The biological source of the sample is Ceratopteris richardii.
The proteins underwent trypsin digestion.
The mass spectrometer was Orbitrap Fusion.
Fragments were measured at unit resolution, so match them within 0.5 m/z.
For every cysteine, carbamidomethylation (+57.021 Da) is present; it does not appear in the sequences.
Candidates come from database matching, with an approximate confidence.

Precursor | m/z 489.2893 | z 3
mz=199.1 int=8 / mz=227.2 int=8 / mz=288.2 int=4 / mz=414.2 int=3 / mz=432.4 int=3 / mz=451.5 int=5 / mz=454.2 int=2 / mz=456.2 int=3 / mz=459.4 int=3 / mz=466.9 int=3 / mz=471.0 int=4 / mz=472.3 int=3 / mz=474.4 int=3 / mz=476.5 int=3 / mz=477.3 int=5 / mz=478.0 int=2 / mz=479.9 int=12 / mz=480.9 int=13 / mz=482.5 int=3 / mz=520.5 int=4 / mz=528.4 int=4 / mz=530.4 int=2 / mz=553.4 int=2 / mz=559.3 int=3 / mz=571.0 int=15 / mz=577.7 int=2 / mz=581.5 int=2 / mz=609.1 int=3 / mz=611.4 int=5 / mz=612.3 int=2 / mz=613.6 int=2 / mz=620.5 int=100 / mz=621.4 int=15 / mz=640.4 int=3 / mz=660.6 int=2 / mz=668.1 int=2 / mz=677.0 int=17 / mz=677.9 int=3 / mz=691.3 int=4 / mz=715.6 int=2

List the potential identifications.
- LLVTHLASHSLFK | 0.99

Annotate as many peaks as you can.
a2 199.1, b2 227.2, y9^2 520.5, b10^2 530.4, y10^2 571.0, y11^2 620.5, y12^2 677.0

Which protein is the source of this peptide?
SMP-30/Gluconolactonase/LRE-like region domain-containing protein (KP509_08G052000, A0A8T2UAG0), residues 225 to 237.